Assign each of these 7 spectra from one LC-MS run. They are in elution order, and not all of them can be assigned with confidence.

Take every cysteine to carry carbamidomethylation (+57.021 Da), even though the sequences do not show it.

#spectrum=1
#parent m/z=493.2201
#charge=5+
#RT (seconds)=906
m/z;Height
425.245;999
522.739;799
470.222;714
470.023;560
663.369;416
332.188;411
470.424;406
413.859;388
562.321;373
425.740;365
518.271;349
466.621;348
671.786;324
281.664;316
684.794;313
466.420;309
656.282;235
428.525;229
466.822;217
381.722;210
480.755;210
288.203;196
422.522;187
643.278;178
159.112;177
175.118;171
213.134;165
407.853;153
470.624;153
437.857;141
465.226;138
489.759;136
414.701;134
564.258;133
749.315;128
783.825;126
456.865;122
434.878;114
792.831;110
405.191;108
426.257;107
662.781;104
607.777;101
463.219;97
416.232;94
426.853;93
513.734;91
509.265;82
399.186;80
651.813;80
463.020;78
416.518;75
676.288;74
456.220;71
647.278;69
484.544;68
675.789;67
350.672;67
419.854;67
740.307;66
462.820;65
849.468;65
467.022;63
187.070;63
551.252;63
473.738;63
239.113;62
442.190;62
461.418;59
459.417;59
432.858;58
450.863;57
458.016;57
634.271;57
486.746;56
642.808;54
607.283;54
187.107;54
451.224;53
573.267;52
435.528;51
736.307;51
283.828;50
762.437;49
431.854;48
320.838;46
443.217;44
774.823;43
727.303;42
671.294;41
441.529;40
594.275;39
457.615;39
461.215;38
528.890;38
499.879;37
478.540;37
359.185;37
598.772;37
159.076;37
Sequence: ERREEQTDT[Phospho]SDGESVTHHIR (confidence 0.40) or ERREEQTDTS[Phospho]DGESVTHHIR (confidence 0.30) or ERREEQT[Phospho]DTSDGESVTHHIR (confidence 0.25)
Positional isomers that this scan does not fully resolve.
Explained peaks, assuming the first:
y1 175.12
y2 288.20
y3++ 213.13
y4 562.32
y4++ 281.66
y5 663.37
y5++ 332.19
y6 762.44
y6++ 381.72
y7 849.47
y7+++ 283.83
y8++ 489.76
y9++ 518.27
b5++ 350.67
b6++ 414.70
b7++ 465.23
b8++ 522.74
y7-H2O++ 416.23
y8-H2O++ 480.76
y9-H2O++ 509.27
b7-H2O++ 456.22
b8-H2O++ 513.73
b9-H3PO4++ 564.26
b10-H3PO4++ 607.78

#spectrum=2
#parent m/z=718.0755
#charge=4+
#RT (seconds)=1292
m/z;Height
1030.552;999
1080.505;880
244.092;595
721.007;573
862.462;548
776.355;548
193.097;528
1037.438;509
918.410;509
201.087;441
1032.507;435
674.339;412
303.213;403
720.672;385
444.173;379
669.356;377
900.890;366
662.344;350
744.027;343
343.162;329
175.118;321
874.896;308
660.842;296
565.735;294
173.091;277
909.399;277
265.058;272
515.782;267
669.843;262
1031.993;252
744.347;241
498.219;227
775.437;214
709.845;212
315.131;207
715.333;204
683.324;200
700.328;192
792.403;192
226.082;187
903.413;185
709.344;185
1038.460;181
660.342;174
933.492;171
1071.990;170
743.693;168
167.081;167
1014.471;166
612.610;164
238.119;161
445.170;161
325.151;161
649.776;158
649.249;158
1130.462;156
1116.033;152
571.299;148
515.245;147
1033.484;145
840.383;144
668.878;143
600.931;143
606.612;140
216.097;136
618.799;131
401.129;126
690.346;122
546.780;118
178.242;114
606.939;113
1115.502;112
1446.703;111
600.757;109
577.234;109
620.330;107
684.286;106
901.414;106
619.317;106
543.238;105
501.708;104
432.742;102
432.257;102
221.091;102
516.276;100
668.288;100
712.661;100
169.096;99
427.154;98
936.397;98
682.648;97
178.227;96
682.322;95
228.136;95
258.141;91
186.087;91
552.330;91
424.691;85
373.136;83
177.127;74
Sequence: AENEVPS[Phospho]PASSHHSSNQPASLTEEKR (confidence 0.80) or AENEVPSPAS[Phospho]SHHSSNQPASLTEEKR (confidence 0.10) or AENEVPSPASS[Phospho]HHSSNQPASLTEEKR (confidence 0.05)
Positional isomers that this scan does not fully resolve.
Explained peaks, assuming the first:
y1 175.12
y2 303.21
y3 432.26
y5 662.34
y6 775.44
y7 862.46
y8 933.49
y9 1030.55
y9++ 515.78
y13 1446.70
y14++ 792.40
y19++ 1031.99
y20++ 1115.50
y21+++ 776.36
b2 201.09
b3 315.13
b4 444.17
b5 543.24
y10-NH3++ 571.30
b4-NH3 427.15
a2 173.09
a5 515.25
internal-NEV-H2O 325.15
internal-NEV 343.16
internal-ENE 373.14

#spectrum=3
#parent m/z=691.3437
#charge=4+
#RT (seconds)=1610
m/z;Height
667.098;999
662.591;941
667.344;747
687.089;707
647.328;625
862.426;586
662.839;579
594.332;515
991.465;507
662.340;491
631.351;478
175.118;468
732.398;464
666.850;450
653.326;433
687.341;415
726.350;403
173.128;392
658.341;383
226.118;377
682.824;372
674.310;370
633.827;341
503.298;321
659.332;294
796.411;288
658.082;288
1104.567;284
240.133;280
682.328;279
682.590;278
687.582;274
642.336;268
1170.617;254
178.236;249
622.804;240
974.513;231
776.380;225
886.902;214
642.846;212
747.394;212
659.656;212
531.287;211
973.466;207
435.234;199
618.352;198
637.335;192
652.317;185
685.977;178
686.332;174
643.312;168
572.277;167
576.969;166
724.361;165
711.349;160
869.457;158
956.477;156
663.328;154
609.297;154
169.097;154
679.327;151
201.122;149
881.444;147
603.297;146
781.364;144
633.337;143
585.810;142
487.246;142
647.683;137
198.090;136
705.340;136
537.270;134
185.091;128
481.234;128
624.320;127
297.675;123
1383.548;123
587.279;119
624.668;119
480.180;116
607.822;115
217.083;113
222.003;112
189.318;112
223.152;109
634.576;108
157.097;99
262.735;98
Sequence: EKDRQS[Phospho]PLHGNHITISHTQAIGSR (confidence 0.90)
Mods: phosphorylation on S6
Molecular formula: C112H185N40O40P
Theoretical neutral mass: 2761.3409 Da
Precursor mass error: +1.7 ppm
Matched intensity: 33%
Explained peaks:
y1 175.12
y5 503.30
y6 631.35
y7 732.40
y8 869.46
y8++ 435.23
y9 956.48
y11 1170.62
y11++ 585.81
y15++ 796.41
y15+++ 531.29
y16+++ 576.97
b18+++ 711.35
b2-H2O 240.13
b6-H3PO4 726.35
b9-H3PO4++ 537.27
b11-H3PO4++ 622.80
precursor-H3PO4++++ 666.85
precursor-NH3++++ 687.09
precursor-H3PO4++++ iso1 667.10
precursor-H3PO4++++ iso2 667.34
precursor-NH3++++ iso1 687.34

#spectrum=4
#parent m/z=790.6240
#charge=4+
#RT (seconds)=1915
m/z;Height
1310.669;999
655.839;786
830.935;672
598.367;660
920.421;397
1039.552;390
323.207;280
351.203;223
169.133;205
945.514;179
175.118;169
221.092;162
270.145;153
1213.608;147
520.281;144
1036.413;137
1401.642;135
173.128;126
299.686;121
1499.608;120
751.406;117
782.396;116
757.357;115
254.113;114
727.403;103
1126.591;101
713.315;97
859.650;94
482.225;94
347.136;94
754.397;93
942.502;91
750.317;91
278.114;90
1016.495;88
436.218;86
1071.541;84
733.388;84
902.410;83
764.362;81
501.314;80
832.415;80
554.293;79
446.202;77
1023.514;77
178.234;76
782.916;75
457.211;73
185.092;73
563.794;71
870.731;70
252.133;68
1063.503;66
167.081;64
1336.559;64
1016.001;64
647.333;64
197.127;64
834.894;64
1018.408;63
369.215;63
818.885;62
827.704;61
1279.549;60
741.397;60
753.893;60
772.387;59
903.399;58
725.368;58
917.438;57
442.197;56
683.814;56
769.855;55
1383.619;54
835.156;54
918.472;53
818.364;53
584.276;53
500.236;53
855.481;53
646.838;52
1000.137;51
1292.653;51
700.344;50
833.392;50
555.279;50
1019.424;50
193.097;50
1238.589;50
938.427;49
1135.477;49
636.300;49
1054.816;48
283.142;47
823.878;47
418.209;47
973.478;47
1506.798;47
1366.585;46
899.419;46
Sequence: YGGSVGSRSS[Phospho]PPATDPGPVPSSPSQEPPTKR (confidence 0.40) or YGGSVGSRS[Phospho]SPPATDPGPVPSSPSQEPPTKR (confidence 0.20) or YGGS[Phospho]VGSRSSPPATDPGPVPSSPSQEPPTKR (confidence 0.15) or YGGSVGS[Phospho]RSSPPATDPGPVPSSPSQEPPTKR (confidence 0.15)
Positional isomers that this scan does not fully resolve.
Explained peaks, assuming the first:
y1 175.12
y4 501.31
y5 598.37
y5++ 299.69
y6 727.40
y7 855.48
y8 942.50
y9 1039.55
y9++ 520.28
y10 1126.59
y10++ 563.79
y11 1213.61
y12 1310.67
y12++ 655.84
y14 1506.80
y14++ 753.89
y15++ 782.40
y16++ 830.94
y16+++ 554.29
y21++ 1071.54
y26+++ 899.42
b2 221.09
b3 278.11
b8 764.36
b10 1018.41
b15 1499.61
b15++ 750.32
y10-NH3++ 555.28
y12-H2O 1292.65
y12-H2O++ 646.84
y12-NH3++ 647.33
b4-H2O 347.14
b5-H2O 446.20
b9-H2O 833.39
b10-H3PO4 920.42
b14-H2O 1366.59
b15-H3PO4 1401.64
a2 193.10
internal-PS-H2O 167.08
internal-PV-CO 169.13
internal-PS 185.09
internal-PV 197.13
internal-PGP 252.13
internal-PAT 270.15
internal-PGPV 351.20
internal-PPATD 482.23
internal-PSQEPP 636.30
y14++ iso1 754.40

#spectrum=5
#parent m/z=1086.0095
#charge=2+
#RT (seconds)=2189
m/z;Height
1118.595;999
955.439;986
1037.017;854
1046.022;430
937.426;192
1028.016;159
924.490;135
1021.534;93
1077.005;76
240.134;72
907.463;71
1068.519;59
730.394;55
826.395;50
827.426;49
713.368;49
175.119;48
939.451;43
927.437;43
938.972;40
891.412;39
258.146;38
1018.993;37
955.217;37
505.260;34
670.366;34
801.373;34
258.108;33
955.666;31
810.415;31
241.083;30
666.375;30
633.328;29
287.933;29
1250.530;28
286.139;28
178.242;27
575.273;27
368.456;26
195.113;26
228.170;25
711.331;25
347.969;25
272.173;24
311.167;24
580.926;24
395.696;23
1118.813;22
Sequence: ECGLGQRAT[Phospho]PPPPPPPTYR (confidence 0.90)
Mods: phosphorylation on T9
Molecular formula: C92H144N27O30PS
Theoretical neutral mass: 2170.0031 Da
Precursor mass error: +0.6 ppm
Matched intensity: 67%
Explained peaks:
y1 175.12
y5 633.33
y6 730.39
y7 827.43
y8 924.49
y9 1021.53
y10 1118.60
b7 801.37
y6-NH3 713.37
y7-NH3 810.42
y8-NH3 907.46
b9-H3PO4 955.44
b11-H3PO4++ 575.27
precursor-H3PO4++ 1037.02
precursor-H2O++ 1077.01
internal-PP 195.11

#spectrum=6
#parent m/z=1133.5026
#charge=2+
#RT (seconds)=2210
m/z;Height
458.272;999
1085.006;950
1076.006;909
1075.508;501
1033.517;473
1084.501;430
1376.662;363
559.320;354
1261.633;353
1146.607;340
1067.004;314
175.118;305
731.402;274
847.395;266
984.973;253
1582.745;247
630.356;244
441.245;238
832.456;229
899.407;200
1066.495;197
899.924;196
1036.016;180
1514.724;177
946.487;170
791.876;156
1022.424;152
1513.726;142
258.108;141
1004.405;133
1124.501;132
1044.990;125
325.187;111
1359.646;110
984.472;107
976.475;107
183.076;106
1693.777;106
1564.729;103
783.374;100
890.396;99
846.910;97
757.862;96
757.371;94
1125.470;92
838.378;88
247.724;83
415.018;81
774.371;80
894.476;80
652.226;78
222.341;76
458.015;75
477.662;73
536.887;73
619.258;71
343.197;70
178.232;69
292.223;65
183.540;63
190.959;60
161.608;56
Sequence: EAGLSQS[Phospho]HDDLSNTTATPSVR (confidence 0.95)
Mods: phosphorylation on S7
Molecular formula: C88H145N28O40P
Theoretical neutral mass: 2264.9910 Da
Precursor mass error: -0.2 ppm
Matched intensity: 59%
Explained peaks:
y1 175.12
y4 458.27
y5 559.32
y6 630.36
y7 731.40
y8 832.46
y9 946.49
y10 1033.52
y11 1146.61
y12 1261.63
y13 1376.66
y14 1513.73
y14++ 757.37
b3 258.11
y4-NH3 441.25
y13-NH3 1359.65
y15-H3PO4 1582.75
y15-H3PO4++ 791.88
y17-H3PO4++ 899.41
y19-H3PO4++ 984.47
b2-H2O 183.08
b10-H3PO4 1022.42
precursor-H3PO4++ 1084.50
precursor-H2O++ 1124.50
precursor-H3PO4++ iso1 1085.01
y14 iso1 1514.72

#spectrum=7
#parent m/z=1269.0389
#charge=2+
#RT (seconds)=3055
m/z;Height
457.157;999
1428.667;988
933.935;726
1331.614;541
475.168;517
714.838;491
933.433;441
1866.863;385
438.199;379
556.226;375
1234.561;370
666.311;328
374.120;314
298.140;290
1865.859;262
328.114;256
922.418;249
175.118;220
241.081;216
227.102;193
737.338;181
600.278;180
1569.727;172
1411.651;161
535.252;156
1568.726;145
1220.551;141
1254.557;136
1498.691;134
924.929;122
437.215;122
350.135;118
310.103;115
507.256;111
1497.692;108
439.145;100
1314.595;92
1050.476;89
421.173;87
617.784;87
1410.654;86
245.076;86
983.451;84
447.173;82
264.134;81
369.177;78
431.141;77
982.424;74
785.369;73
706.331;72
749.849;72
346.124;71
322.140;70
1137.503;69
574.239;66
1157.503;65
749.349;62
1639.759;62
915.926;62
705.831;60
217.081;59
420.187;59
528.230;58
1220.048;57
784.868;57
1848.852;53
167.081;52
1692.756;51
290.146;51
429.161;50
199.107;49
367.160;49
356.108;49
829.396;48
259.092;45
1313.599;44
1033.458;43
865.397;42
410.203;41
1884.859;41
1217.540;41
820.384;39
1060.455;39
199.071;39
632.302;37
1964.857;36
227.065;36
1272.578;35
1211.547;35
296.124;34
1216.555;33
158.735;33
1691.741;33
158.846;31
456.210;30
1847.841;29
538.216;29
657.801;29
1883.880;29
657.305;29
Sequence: [Acetyl]-SEDTVPEAAS[Phospho]PPPSQGQHYFDR (confidence 0.99)
Mods: acetylation on the N-terminus and phosphorylation on S10
Molecular formula: C106H154N29O42P
Theoretical neutral mass: 2536.0544 Da
Precursor mass error: +3.5 ppm
Matched intensity: 80%
Explained peaks:
y1 175.12
y2 290.15
y3 437.22
y4 600.28
y5 737.34
y6 865.40
y7 922.42
y8 1050.48
y9 1137.50
y10 1234.56
y11 1331.61
y11++ 666.31
y12 1428.67
y12++ 714.84
y17++ 982.42
b2 259.09
b3 374.12
b4 475.17
b5 574.24
y3-NH3 420.19
y8-NH3 1033.46
y10-H2O 1216.56
y10-NH3 1217.54
y11-H2O 1313.60
y11-NH3 1314.60
y11-H2O++ 657.31
y11-NH3++ 657.80
y12-H2O 1410.65
y12-NH3 1411.65
y12-H2O++ 705.83
y12-NH3++ 706.33
y13-H3PO4 1497.69
y13-H3PO4++ 749.35
y14-H3PO4 1568.73
y14-H3PO4++ 784.87
y15-H3PO4 1639.76
y15-H3PO4++ 820.38
y17-H3PO4 1865.86
y17-H3PO4++ 933.43
b2-H2O 241.08
b3-H2O 356.11
b4-H2O 457.16
b5-H2O 556.23
a3 346.12
a4 447.17
precursor-H3PO4++ 1220.05
internal-DT-H2O 199.07
internal-PE-CO 199.11
internal-DT 217.08
internal-ED-H2O 227.07
internal-PE 227.10
internal-ED 245.08
internal-PEA 298.14
internal-PEAA 369.18
internal-PPSQ 410.20
internal-PPPSQ 507.26
y13-H3PO4++ iso1 749.85
y14-H3PO4++ iso1 785.37
y17-H3PO4++ iso1 933.94
precursor-H3PO4++ iso1 1220.55
y13-H3PO4 iso1 1498.69
y14-H3PO4 iso1 1569.73
y17-H3PO4 iso1 1866.86

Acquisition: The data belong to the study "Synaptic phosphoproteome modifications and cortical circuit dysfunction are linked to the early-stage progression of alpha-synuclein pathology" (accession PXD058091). The sample is from Mus musculus. Experimental condition: strain: C57; material: sensorimotor cortex homogenate; treatment: alpha-synuclein preformed fibrils; time: 3 months post-injection; extract: phosphopeptide enrichment (PolyMAC). Proteins were proteolysed with trypsin. Note that the data were acquired on Orbitrap Fusion Lumos with HCD fragmentation.